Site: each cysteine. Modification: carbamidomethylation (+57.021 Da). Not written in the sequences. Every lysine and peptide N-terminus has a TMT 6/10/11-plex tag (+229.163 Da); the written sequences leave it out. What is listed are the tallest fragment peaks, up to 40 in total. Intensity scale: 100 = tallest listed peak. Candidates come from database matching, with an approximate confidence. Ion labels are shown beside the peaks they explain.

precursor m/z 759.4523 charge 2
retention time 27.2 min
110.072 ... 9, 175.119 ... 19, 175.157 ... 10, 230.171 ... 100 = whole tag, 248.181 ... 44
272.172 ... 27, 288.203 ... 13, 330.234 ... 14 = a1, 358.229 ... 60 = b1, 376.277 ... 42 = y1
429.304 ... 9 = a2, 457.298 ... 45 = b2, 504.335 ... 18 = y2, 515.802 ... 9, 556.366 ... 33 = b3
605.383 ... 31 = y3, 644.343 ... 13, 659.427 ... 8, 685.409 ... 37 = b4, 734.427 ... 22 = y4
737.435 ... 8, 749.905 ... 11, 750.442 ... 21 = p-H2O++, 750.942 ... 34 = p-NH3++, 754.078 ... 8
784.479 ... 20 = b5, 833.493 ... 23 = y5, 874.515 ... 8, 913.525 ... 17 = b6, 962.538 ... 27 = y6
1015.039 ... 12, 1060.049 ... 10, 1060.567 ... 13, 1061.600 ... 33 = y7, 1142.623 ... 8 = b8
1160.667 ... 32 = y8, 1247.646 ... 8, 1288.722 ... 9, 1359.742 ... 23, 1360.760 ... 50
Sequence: QVVEVETQK
Certainty: 99%
PTMs: only the fixed ones
Molecular formula: C61[13C]8H118N14[15N]2O21
Calculated mass: 1516.8867 Da
Precursor error: +2.2 ppm
Backbone bonds with an ion: 8 of 8
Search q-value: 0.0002
Organism: Rattus norvegicus
Order taken from the database: none

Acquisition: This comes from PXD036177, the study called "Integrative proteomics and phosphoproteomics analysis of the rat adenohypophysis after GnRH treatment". Sample from Rattus norvegicus. Recorded for this sample: material: adenohypophysis; multiplexed conditions: negative control and GnRH (gonadorelin) treated. Protein cleavage by trypsin. MS/MS on Q Exactive HF, fragmentation by HCD.